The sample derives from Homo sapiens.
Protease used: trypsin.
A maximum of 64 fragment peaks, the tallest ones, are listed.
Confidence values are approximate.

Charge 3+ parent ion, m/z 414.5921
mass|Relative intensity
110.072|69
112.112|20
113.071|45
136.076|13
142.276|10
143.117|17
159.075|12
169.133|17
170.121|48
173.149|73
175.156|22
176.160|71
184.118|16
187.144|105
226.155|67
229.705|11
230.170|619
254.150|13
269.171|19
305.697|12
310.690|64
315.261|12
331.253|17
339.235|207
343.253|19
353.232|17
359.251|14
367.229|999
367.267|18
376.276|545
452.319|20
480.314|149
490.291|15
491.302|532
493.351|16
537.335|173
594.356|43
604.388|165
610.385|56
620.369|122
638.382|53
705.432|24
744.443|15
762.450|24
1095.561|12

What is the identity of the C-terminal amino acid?
Lysine, K.

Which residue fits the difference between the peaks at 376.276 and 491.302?
Observed 115.026, residue mass 115.027, matched to aspartate (D).

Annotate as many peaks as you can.
110.072 (H immonium); 159.075 (GT internal); 184.118 (b1 2+); 230.170 (tag ion); 269.171 (b3 2+); 310.690 (b4-H2O 2+); 339.235 (a1); 359.251 (y1-NH3); 367.229 (b1); 376.276 (y1); 452.319 (a2); 480.314 (b2); 491.302 (y2); 537.335 (b3); 604.388 (y3); 610.385 (a4); 620.369 (b4-H2O); 638.382 (b4); 705.432 (y4); 744.443 (y5-H2O); 762.450 (y5)

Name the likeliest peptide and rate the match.
(+229.16)-HIGTLDK(+229.16)
Conf.: very high